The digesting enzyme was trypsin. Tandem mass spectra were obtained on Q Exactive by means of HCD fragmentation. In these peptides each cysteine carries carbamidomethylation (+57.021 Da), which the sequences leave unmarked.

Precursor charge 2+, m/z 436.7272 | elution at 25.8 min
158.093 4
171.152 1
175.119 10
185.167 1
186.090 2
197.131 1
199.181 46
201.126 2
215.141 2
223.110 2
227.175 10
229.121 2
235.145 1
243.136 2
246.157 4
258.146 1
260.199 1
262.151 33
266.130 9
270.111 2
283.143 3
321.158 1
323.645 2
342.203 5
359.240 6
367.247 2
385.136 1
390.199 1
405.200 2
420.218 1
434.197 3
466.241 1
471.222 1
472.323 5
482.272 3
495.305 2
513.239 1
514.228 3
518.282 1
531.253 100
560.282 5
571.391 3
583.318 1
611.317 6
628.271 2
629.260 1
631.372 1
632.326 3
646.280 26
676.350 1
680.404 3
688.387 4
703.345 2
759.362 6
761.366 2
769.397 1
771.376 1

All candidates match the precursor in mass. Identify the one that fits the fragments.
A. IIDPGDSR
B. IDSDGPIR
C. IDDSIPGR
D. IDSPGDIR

Answer: A
The b and y ions that match come to 10 for A, 3 for B, 3 for C and 3 for D.

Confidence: firm
Fragment annotation: 158.09 y1-NH3 | 175.12 y1 | 199.18 a2 | 227.18 b2 | 229.12 internal-ID | 262.15 y2 | 266.13 y5++ | 270.11 internal-DPG | 323.65 y6++ | 342.20 b3 | 385.14 internal-DPGD | 434.20 y4 | 513.24 y5-H2O | 514.23 y5-NH3 | 531.25 y5 | 628.27 y6-H2O | 646.28 y6 | 759.36 y7